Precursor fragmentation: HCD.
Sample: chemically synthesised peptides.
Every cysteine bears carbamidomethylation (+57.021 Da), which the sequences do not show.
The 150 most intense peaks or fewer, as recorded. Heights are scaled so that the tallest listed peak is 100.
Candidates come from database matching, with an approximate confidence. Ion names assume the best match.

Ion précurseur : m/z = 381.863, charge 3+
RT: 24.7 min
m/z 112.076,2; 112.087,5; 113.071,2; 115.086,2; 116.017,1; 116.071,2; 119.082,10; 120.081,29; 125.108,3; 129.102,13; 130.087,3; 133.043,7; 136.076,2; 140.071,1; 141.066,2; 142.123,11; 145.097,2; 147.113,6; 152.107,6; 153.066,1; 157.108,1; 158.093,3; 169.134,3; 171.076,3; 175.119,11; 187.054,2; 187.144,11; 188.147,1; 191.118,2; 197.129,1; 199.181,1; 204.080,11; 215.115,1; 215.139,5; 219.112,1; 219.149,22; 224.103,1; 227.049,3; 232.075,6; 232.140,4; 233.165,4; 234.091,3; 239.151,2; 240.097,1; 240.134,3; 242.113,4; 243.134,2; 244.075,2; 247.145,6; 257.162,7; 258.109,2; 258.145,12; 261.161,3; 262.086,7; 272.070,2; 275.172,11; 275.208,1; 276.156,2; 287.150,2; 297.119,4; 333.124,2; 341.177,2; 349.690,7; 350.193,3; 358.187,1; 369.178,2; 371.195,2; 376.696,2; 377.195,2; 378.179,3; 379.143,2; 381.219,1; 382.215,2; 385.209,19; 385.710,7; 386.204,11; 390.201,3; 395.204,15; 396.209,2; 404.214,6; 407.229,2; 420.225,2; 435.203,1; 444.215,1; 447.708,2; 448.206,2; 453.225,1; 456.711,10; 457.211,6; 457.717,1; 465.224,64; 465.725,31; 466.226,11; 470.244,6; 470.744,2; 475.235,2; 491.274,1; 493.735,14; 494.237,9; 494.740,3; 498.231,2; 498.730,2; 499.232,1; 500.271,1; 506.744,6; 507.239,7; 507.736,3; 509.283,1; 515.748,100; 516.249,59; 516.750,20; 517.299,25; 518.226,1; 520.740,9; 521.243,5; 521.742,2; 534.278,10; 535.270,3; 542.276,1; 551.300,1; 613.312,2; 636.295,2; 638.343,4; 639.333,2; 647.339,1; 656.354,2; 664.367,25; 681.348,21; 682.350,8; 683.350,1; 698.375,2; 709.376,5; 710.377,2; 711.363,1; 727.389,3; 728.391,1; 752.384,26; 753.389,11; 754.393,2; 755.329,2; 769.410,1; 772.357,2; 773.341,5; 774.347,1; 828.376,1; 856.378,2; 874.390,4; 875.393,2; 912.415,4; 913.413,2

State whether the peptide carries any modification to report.
Nope.

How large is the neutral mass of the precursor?
The expression (m/z − 1.00728) × 3 evaluates to 1142.567 Da.

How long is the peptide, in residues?
Peptide length = 9 residues.

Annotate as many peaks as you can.
mz,ion
112.087,imm R-NH3
120.081,imm F
133.043,imm C(cam)
136.076,imm Y
157.108,y1-H2O
158.093,y1-NH3
175.119,y1
187.144,a2
188.147,a2 isotope
191.118,AF-CO internal
197.129,b2-H2O
204.080,CA-CO internal
215.115,y2-NH3
215.139,b2
219.112,AF internal
232.075,CA internal
232.140,y2
234.091,TC-CO internal
244.075,TC-H2O internal
262.086,TC internal
276.156,y4(2+)
333.124,TCA internal
341.177,y5-NH3(2+)
349.690,y5(2+)
350.193,y5(2+) isotope
376.696,y6-NH3(2+)
377.195,y3-H2O
378.179,y3-NH3
379.143,CAF internal
385.209,y6(2+)
385.710,y6(2+) isotope
395.204,y3
396.209,y3 isotope
448.206,b7-NH3(2+)
456.711,y7-NH3(2+)
457.211,y7-NH3(2+) isotope
457.717,y7-NH3(2+) 2nd isotope
465.224,y7(2+)
465.725,y7(2+) isotope
466.226,y7(2+) 2nd isotope
506.744,y8-H2O(2+)
507.239,y8-NH3(2+)
507.736,y8-NH3(2+) isotope
515.748,y8(2+)
516.249,y8(2+) isotope
516.750,y8(2+) 2nd isotope
534.278,y4-NH3
551.300,y4
681.348,y5-NH3
682.350,y5-NH3 isotope
683.350,y5-NH3 2nd isotope
698.375,y5
752.384,y6-NH3
753.389,y6-NH3 isotope
754.393,y6-NH3 2nd isotope
769.410,y6
912.415,y7-NH3
913.413,y7-NH3 isotope

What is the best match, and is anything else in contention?
LTCAFRYGR (prob. 99%)

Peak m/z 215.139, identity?
m/z 215.139 corresponds to b2, i.e. the first 2 residues (LT), charge 1+.

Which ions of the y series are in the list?
y1, y2, y3, y4, y5, y6, y7 and y8.

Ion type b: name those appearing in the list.
b2.